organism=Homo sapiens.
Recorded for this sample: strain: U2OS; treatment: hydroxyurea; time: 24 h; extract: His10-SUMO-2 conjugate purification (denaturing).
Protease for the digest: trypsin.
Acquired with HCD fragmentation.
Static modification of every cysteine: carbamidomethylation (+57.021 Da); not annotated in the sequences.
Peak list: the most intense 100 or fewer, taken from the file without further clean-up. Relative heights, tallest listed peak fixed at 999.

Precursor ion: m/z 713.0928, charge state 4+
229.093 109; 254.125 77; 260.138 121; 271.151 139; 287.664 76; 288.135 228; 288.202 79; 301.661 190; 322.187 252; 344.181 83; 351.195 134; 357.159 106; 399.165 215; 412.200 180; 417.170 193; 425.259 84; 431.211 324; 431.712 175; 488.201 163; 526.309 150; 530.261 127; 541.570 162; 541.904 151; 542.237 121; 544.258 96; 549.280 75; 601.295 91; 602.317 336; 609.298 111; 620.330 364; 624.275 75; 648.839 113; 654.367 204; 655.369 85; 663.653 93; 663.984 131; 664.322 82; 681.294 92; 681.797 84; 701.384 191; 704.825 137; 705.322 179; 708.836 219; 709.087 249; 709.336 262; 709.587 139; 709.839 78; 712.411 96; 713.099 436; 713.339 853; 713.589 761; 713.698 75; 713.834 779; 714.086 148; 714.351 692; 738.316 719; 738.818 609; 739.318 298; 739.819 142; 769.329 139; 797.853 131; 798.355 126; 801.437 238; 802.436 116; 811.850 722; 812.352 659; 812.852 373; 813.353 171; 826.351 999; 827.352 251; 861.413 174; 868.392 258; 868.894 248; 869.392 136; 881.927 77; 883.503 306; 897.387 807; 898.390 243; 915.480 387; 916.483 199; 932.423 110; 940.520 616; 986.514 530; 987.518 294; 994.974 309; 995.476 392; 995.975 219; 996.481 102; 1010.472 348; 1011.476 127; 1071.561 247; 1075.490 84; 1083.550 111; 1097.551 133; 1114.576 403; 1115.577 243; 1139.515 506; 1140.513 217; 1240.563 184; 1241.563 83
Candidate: NRPPHVCPECGGNFLQANFQTHLR
Assignment confidence: secure, 99%
Not ruled out: none close
Intensity explained: 51% | Source protein: Zinc finger protein 687 (ZNF687, Q8N1G0)
Peak annotations: 288.202 -> y2; 425.259 -> y3; 526.309 -> y4; 654.367 -> y5; 801.437 -> y6; 915.480 -> y7; 986.514 -> y8; 1114.576 -> y9; 881.927 -> y15^2; 994.974 -> y17^2; 663.653 -> y17^3; 271.151 -> b2; 602.317 -> b5; 301.661 -> b5^2; 701.384 -> b6; 351.195 -> b6^2; 861.413 -> b7; 431.211 -> b7^2; 544.258 -> b9^2; 624.275 -> b10^2; 681.294 -> b12^2; 738.316 -> b13^2; 811.850 -> b14^2; 541.570 -> b14^3; 868.392 -> b15^2; 932.423 -> b16^2; 1097.551 -> y9-NH3; 549.280 -> y9-NH3^2; 254.125 -> b2-NH3; 708.836 -> precursor-NH3^4; 229.093 -> int(GGN); 357.159 -> int(VCP); 431.712 -> b7^2 13C; 541.904 -> b14^3 13C; 542.237 -> b14^3 13C2; 655.369 -> y5 13C; 663.984 -> y17^3 13C; 664.322 -> y17^3 13C2; 681.797 -> b12^2 13C; 709.087 -> precursor-NH3^4 13C; 709.336 -> precursor-NH3^4 13C2; 709.587 -> precursor-NH3^4 13C3; 738.818 -> b13^2 13C; 739.318 -> b13^2 13C2; 739.819 -> b13^2 13C3; 802.436 -> y6 13C; 812.352 -> b14^2 13C; 812.852 -> b14^2 13C2; 813.353 -> b14^2 13C3; 868.894 -> b15^2 13C; 869.392 -> b15^2 13C2; 916.483 -> y7 13C; 987.518 -> y8 13C; 995.476 -> y17^2 13C; 995.975 -> y17^2 13C2; 996.481 -> y17^2 13C3; 1115.577 -> y9 13C